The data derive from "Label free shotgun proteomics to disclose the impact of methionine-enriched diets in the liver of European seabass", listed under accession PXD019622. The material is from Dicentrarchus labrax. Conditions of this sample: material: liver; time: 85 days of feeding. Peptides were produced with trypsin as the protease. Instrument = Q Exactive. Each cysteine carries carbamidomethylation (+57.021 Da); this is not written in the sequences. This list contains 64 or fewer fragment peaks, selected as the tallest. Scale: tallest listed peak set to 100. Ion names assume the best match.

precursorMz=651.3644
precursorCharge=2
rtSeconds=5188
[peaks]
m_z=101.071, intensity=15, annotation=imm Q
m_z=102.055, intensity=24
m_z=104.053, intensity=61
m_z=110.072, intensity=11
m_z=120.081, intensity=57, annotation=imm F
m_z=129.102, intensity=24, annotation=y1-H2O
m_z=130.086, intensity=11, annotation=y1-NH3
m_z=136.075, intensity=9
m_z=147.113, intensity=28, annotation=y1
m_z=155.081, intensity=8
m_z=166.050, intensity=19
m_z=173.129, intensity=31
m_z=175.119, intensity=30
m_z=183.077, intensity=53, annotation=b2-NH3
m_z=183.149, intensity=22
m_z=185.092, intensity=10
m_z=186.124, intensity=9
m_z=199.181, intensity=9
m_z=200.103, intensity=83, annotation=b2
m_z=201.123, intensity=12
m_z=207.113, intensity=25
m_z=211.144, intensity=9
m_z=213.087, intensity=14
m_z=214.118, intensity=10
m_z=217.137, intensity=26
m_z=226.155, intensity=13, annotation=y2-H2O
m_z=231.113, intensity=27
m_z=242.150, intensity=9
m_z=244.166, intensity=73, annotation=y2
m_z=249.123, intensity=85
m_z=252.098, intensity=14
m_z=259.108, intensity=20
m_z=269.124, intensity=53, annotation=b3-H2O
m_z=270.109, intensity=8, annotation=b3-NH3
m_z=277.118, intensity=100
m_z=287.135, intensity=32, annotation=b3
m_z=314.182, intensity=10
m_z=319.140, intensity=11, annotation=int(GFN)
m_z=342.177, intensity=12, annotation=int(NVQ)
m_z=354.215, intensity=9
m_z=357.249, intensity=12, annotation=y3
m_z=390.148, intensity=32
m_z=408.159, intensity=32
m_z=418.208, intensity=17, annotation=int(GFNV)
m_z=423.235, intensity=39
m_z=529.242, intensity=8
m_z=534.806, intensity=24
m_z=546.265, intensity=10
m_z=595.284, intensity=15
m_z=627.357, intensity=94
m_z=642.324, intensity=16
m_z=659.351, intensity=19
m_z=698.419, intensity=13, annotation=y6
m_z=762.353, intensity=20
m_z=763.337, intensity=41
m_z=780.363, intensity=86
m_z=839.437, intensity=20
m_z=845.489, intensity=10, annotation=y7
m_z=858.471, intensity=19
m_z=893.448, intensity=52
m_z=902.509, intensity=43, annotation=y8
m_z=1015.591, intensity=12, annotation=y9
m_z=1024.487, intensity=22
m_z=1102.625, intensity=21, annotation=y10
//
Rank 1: AQSIGFNVQIPK
Chance of being right: 99%
Modifications: none; Elemental formula: C59H96N16O17; Calculated mass: 1300.7139 Da; Mass error: +0.2 ppm; Matched intensity: 34%; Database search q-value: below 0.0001; Protein match: Inter-alpha-trypsin inhibitor heavy chain 2 (itih2, A0A8C4NZU9); Location: 108-119; Measured neutral mass: 1300.714 Da
Likely co-fragmented peptide: EFMIQGGDFTR (2+, m/z 650.80): 175.119 [y1], 277.118 [b2], 408.159 [b3], 423.235 [y3], 595.284 [y5], 780.363 [y7], 893.448 [y8], 1024.487 [y9]